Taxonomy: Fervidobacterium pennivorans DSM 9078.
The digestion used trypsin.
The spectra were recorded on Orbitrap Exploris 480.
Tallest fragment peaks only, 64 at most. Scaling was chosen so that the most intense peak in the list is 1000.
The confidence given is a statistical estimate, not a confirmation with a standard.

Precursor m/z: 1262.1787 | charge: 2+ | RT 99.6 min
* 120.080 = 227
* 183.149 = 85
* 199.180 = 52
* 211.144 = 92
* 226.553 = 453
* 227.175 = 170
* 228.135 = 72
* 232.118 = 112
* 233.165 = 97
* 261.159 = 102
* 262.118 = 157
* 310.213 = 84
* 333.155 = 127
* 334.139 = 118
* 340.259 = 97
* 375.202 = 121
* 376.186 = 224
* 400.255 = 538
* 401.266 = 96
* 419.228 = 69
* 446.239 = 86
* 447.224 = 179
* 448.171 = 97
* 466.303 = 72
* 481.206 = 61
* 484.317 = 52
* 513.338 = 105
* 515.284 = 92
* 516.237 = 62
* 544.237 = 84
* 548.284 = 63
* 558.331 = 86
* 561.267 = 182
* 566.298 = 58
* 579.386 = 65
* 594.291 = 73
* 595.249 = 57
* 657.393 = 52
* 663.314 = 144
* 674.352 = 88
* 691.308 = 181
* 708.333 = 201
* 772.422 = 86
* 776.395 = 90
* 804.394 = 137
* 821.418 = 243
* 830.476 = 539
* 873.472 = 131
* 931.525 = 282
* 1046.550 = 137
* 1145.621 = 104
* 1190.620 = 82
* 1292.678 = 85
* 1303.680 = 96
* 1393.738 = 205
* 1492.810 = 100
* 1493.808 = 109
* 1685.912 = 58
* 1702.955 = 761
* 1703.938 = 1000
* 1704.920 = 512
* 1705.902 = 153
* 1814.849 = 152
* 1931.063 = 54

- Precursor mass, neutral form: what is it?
  The m/z less the proton mass (1.00728), all multiplied by 2, is 2522.343 Da.

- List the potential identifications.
  FLDAFNIPIVTFVDTPGYLPGVK (confidence 99%)

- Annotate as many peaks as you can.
  400.255: y4, 513.338: y5, 830.476: y8, 931.525: y9, 1046.550: y10, 1145.621: y11, 1292.678: y12, 1393.738: y13, 1492.810: y14, 1702.955: y16, 261.159: b2, 376.186: b3, 447.224: b4, 594.291: b5, 708.333: b6, 821.418: b7, 1685.912: y16-NH3, 691.308: b6-NH3, 804.394: b7-NH3, 233.165: a2, 419.228: a4, 566.298: a5, 183.149: int IP-CO, 211.144: int IP, 228.135: int NI, 262.118: int FN, 310.213: int PIV, 333.155: int AFN, 334.139: int DAF, 375.202: int FNI, 446.239: int AFNI, 558.331: int PIVTF, 657.393: int PIVTFV, 120.080: imm. F, 1493.808: y14 iso1

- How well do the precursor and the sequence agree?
  m/z calculated: 1262.1803. Resulting error: -1.3 ppm.

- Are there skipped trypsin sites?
  There are none.